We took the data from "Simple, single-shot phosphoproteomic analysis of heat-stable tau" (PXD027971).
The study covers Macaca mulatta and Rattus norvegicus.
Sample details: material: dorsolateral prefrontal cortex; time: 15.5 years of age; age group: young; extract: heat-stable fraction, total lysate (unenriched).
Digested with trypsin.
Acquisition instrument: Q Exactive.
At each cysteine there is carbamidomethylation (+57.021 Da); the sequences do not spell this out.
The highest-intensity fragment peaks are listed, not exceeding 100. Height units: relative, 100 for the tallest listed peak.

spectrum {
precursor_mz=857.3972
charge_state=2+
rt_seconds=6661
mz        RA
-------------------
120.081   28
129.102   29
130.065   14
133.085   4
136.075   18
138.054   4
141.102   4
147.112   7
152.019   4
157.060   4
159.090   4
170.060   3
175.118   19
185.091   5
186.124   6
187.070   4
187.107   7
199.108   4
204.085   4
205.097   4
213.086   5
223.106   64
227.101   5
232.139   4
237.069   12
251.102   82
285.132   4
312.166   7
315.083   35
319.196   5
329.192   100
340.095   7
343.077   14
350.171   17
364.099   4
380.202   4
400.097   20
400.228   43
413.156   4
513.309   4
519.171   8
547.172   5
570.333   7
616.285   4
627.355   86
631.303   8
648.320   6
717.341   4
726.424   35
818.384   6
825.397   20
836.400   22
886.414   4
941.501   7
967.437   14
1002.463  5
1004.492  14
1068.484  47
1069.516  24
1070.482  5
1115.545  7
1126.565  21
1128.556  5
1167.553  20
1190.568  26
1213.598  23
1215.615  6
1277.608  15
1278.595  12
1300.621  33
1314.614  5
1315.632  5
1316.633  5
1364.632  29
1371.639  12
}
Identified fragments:
175.118  y(1)
232.139  y(2)
329.192  y(3)
400.228  y(4)
513.309  y(5)
570.333  y(6)
627.355  y(7)
726.424  y(8)
1004.492  y(10)
1190.568  y(12)
1277.608  y(13)
1364.632  y(14)
251.102  b(2)
350.171  b(3)
312.166  y(3)-NH3
1115.545  y(11)-H2O
1126.565  y(12)-CH4SO
1213.598  y(13)-CH4SO
1300.621  y(14)-CH4SO
223.106  a(2)
825.397  p-CH4SO²⁺
187.070  internal GE
187.107  internal VS
136.075  imm Y
Best match: SYVSSGEMM[+15.9949]VGGLAPGR
Probability: 50%
Runners-up: SYVSSGEM[+15.9949]MVGGLAPGR 50%
From protein: Glial fibrillary acidic protein (GFAP, A0A1D5QDR4)
Observed mass: 1712.780 Da